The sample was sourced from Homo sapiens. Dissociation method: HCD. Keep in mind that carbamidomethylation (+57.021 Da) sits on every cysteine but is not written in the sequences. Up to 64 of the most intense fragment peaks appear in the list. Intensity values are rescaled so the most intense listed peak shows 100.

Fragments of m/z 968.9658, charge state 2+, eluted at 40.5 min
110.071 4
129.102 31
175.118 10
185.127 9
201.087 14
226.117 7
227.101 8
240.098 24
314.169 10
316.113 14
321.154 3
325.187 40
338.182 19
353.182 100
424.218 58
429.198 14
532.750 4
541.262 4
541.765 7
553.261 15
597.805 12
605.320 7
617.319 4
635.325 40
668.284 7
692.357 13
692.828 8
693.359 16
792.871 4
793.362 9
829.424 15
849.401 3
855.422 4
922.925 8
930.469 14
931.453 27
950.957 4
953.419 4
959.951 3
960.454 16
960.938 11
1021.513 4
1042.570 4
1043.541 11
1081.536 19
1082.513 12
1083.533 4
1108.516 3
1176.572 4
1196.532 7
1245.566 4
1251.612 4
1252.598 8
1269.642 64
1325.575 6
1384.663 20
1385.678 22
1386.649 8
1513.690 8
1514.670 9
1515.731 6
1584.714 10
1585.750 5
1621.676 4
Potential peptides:
#1 [Gln->pyro-Glu]-QQIAEDPELTHSSSNKIG (confident)
Modifications: cyclisation to pyroglutamate on the N-terminus | Elemental formula: C81H129N23O32 | Calculated monoisotopic mass: 1935.9174 Da | Intensity explained: 71% | Backbone bonds with an ion: 11 of 17 | From protein: Ras-related protein Rab-23 (RAB23, Q9ULC3) | Residues: 175-192 | Species: Homo sapiens | Residues whose order the peaks leave open: Q1-Q2, P7-E8, S13-I17
Identified fragments:
b3	353.18
y12	1269.64
b4	424.22
a3	325.19
y12^2+	635.33
b17^2+	931.45
b2	240.10
y13 isotope	1385.68
y13	1384.66
precursor-NH3^2+	960.45
b5	553.26
y8	829.42
y9	930.47
internal AED	316.11
internal IAED	429.20
internal AE	201.09
y7	692.36
y10	1043.54
internal IAE	314.17
internal IA	185.13
y12-NH3	1252.60
y13^2+	692.83
y14	1513.69
b17-NH3^2+	922.93
internal PE	227.10
b6	668.28
y6	605.32
y12-H2O	1251.61
immonium H	110.07
y15^2+	792.87
b11	1245.57
precursor-H2O^2+	959.95
b10	1108.52